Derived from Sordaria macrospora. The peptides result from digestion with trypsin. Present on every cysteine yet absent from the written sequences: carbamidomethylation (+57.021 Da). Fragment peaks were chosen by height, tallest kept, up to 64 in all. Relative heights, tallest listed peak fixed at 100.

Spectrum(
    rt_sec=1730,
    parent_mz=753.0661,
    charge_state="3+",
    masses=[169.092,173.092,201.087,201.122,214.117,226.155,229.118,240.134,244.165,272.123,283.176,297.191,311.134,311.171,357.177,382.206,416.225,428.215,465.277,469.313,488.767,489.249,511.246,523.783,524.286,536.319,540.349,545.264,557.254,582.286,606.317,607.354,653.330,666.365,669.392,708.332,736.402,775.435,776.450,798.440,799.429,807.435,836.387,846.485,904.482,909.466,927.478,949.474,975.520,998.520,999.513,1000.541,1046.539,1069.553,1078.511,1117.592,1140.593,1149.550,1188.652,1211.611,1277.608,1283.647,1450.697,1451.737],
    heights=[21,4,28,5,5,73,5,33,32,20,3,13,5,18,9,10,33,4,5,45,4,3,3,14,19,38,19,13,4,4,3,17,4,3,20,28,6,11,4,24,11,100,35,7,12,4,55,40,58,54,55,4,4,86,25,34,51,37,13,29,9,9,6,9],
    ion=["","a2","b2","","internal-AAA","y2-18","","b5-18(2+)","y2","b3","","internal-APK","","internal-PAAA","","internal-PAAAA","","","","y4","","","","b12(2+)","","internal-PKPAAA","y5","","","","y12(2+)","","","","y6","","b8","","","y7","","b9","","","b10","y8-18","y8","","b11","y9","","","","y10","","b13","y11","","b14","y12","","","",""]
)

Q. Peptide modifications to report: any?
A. Modifications to report: none.

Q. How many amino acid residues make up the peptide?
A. 24 residues.

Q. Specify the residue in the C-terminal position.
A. Lysine, symbol K.

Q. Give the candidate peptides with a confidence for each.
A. AEAPKPAAAPAAAAAAEEEAPKPK (secure)
Probable second peptide in the scan: VEQAEIQYEPSGR [z=2] - b2 229.118, b3 357.177, y4 416.225, b4 428.215, y5 545.264, b5 557.254, y6 708.332, y7 836.387, y8 949.474, y9 1078.511, y10 1149.550, y11 1277.608